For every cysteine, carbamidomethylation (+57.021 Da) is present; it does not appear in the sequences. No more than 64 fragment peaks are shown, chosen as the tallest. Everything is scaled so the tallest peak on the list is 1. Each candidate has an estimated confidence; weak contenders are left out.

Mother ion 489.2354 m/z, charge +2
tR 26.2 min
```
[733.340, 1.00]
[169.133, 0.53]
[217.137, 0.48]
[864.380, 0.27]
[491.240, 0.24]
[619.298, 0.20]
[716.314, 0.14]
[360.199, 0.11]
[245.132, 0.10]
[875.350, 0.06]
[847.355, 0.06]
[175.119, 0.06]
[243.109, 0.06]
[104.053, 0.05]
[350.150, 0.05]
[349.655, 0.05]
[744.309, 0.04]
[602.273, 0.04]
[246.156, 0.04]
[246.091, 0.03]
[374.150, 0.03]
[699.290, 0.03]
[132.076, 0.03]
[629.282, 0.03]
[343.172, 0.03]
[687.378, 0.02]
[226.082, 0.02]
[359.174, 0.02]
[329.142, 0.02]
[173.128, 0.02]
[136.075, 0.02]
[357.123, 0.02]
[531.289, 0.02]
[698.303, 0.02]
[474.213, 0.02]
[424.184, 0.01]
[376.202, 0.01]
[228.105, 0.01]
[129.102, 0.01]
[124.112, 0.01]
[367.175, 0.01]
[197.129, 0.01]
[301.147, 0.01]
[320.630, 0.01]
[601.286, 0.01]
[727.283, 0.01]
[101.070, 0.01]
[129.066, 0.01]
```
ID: LMNQMNAR
Chance of being right: 0.99
Alternative assignments: n/a
PTMs: none; Matched intensity: 73%; Cleavages seen: 7 of 7; Source protein: Hydroxysteroid dehydrogenase-like protein 2 (HSDL2, Q6YN16); Protein's organism: Homo sapiens
Assignments:
m/z 175.119: y1 +R
m/z 246.156: y2 +A
m/z 360.199: y3 +N
m/z 491.240: y4 +M
m/z 619.298: y5 +Q
m/z 733.340: y6 +N
m/z 367.175: y6(2+)
m/z 864.380: y7 +M
m/z 245.132: b2 +LM
m/z 359.174: b3 +N
m/z 343.172: y3-NH3
m/z 474.213: y4-NH3
m/z 602.273: y5-NH3
m/z 716.314: y6-NH3
m/z 847.355: y7-NH3
m/z 424.184: y7-NH3(2+)
m/z 217.137: a2
m/z 243.109: internal NQ
m/z 246.091: internal MN
m/z 374.150: internal MNQ
m/z 101.070: immonium Q
m/z 104.053: immonium M

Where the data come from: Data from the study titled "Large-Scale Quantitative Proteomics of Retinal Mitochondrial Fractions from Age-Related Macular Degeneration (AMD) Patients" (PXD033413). The biological material was derived from Homo sapiens. Sample details: material: retinal pigment epithelium, organelle-enriched fraction; clinical group: early AMD (Minnesota Grading System stage 2). The digest was prepared with trypsin. Instrument: Orbitrap Fusion Lumos.